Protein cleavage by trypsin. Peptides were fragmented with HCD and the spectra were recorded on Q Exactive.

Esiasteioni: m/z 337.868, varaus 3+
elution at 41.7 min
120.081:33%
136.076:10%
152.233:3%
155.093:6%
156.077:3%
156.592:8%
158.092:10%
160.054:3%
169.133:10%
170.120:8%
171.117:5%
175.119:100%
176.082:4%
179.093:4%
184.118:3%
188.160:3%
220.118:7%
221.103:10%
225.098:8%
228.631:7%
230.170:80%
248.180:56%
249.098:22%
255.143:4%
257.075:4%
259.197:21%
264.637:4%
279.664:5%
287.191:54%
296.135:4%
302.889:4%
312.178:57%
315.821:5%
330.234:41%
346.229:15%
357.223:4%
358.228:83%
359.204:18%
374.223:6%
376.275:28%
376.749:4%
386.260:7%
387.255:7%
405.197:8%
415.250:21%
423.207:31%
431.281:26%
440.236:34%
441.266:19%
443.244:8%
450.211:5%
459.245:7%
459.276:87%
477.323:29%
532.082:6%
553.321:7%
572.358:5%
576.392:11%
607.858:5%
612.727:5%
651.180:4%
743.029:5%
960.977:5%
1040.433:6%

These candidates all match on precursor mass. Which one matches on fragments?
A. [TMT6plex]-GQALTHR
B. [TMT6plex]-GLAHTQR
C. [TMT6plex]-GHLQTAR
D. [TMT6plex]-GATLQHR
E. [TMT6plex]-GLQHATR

D; [TMT6plex]-GATLQHR.

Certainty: 0.99
Marked peaks:
  175.119 y1
  312.178 y2
  156.592 y2++
  440.236 y3
  553.321 y4
  287.191 b1
  358.228 b2
  459.276 b3
  572.358 b4
  158.092 y1-NH3
  423.207 y3-NH3
  441.266 b3-H2O
  259.197 a1
  330.234 a2
  431.281 a3
  230.170 intact tag